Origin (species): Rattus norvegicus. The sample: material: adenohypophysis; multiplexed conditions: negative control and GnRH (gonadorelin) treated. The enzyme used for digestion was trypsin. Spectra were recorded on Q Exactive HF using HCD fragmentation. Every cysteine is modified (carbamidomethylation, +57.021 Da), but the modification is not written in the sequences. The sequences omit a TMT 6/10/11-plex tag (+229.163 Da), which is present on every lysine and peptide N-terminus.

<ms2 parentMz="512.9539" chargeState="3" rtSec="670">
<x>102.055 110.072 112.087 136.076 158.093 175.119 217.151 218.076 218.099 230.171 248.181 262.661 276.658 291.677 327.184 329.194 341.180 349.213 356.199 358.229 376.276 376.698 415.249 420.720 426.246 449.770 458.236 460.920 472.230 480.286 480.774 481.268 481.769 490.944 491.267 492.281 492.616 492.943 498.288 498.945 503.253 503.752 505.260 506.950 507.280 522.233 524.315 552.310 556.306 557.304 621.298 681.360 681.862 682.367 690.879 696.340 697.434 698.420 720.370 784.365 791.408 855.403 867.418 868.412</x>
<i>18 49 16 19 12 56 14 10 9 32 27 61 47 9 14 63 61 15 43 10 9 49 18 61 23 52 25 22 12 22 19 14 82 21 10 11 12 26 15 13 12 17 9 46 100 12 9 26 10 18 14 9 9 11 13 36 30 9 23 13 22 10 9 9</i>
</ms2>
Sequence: RVPDEERPPGR, probability 0.99
Modified residues: only the fixed ones; Formula: C62[13C]4H110N21[15N]O20; Precursor mass error: +1.8 ppm; Share of listed intensity explained: 32%; Backbone bonds with an ion: 6 of 10; Measured neutral mass: 1535.840 Da; Residues the ladder does not order: R1-D4, P9-G10
What each peak is: 507.28 -> precursor-NH3 3+ | 329.19 -> y3 | 420.72 -> y7 2+ | 175.12 -> y1 | 506.95 -> precursor-H2O 3+ | 356.20 -> y6 2+ | 230.17 -> tag ion | 426.25 -> y4 | 102.06 -> imm(E) | 112.09 -> imm(R-NH3) | 349.21 -> b4 2+ | 158.09 -> y1-NH3 | 556.31 -> b7 2+ | 291.68 -> y5 2+